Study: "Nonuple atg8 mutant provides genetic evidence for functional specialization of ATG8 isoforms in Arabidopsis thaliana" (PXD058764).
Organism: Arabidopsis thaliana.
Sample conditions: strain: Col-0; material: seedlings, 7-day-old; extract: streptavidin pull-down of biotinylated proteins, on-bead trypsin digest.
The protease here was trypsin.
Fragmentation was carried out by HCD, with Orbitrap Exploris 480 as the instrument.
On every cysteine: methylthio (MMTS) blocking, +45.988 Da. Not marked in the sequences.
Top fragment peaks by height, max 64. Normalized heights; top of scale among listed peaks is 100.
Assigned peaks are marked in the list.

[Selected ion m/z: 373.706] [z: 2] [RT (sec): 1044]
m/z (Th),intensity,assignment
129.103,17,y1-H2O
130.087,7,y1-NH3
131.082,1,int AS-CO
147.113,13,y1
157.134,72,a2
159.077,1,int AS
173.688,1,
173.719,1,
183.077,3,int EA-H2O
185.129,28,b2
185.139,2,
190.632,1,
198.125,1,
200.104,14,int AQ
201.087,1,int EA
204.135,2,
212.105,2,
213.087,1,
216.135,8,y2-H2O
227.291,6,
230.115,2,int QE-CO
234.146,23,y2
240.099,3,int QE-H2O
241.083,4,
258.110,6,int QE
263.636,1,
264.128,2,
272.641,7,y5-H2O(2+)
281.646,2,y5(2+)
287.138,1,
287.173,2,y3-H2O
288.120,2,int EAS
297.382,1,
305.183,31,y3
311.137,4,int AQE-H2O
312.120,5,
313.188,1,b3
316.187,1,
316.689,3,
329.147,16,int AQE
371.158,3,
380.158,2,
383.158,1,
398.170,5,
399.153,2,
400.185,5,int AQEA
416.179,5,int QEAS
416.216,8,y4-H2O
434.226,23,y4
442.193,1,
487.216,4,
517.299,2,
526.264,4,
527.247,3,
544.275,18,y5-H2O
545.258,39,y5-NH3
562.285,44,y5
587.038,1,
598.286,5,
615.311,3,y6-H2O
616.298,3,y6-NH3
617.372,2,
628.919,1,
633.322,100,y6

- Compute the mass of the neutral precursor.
  Take the m/z, subtract 1.00728, multiply what remains by 2, and you get 745.397 Da.

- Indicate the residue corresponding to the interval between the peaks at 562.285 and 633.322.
  A residue mass of 71.037, that of alanine (A), matches the observed gap of 71.037.

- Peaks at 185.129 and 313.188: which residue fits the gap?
  The two peaks differ by 128.059; this matches glutamine (Q), residue mass 128.059.

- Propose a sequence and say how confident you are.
  LAQEASK (confident)

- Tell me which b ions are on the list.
  b2 and b3.

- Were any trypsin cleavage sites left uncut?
  There are none.

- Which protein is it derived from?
  Histone H2B.3 (At2g28720, Q9SI96), residues 100 to 106 (not unique: other genes encoding it, 1).